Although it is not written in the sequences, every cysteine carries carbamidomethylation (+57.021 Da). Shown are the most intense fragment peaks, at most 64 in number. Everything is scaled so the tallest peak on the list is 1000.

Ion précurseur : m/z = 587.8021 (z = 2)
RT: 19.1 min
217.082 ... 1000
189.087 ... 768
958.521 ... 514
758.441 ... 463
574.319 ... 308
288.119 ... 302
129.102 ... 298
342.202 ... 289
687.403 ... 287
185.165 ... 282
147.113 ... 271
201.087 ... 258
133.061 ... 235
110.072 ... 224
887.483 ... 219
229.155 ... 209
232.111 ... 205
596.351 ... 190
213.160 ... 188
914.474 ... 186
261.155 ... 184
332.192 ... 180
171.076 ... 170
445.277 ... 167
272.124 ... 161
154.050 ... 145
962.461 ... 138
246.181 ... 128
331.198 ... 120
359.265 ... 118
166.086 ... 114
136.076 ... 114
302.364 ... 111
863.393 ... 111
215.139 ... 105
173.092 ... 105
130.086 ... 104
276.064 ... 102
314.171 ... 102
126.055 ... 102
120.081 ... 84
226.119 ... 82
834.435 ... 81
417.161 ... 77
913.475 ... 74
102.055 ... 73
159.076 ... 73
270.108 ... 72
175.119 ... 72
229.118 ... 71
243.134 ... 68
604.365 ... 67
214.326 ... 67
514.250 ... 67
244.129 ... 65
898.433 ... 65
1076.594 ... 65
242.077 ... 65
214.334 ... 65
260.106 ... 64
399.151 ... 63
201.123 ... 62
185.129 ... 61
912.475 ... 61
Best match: SEAEAIELANK
Probability: 99%
PTMs: none
Mass error: +1.6 ppm
Matched intensity: 57%
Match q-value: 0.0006
Protein match: Carbamoyl phosphate synthase large chain (carB, A0AAN5KRW8)
Protein's organism: Legionella pneumophila
Observed mass: 1173.590 Da
Fragment matches:
b2 217.082
a2 189.087
y9 958.521
y7 758.441
y5 574.319
b3 288.119
y1-H2O 129.102
y6 687.403
y1 147.113
EA internal 201.087
y8 887.483
y2 261.155
y3 332.192
y4 445.277
AEA internal 272.124
IE-CO internal 215.139
EA-CO internal 173.092
y1-NH3 130.086
EAI internal 314.171
b4 417.161
imm E 102.055
b3-H2O 270.108
IE internal 243.134
y2-NH3 244.129
b4-H2O 399.151
AI internal 185.129

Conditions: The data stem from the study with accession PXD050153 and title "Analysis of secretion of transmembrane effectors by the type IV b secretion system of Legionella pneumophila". The sample was taken from Legionella pneumophila. The protease used was trypsin. MS2 spectra: HCD, acquired on Q Exactive.